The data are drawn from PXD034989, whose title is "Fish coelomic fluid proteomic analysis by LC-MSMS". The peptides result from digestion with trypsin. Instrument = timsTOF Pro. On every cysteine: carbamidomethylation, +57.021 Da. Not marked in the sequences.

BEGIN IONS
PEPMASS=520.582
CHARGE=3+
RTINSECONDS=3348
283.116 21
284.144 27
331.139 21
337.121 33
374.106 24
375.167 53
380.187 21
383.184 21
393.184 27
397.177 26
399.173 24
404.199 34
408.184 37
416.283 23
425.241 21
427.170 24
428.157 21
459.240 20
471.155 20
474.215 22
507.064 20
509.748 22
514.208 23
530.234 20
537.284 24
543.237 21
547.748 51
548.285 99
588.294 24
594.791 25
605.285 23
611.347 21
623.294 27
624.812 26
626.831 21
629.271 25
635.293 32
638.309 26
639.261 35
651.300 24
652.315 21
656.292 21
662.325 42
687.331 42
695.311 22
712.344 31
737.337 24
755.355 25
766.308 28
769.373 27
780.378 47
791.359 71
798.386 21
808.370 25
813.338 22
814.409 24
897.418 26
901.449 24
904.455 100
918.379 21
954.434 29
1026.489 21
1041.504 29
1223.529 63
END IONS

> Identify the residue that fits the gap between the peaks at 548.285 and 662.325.
The residue mass of asparagine (N) is 114.043, which matches the gap of 114.040.

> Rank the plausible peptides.
WANFHLENAGWSK [very strong]

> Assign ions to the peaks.
331.139: int(GWS)
399.173: int(NFH)
459.240: y_4-H2O
548.285: y_5
594.791: y_10 2+
639.261: b_5-NH3
656.292: b_5
662.325: y_6
687.331: y_12 2+
769.373: b_6
791.359: y_7
904.455: y_8
1041.504: y_9

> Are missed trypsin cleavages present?
No missed sites.

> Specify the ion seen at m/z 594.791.
m/z 594.791 is labelled y_10 2+, which refers to the last 10 residues (FHLENAGWSK), charge 2+.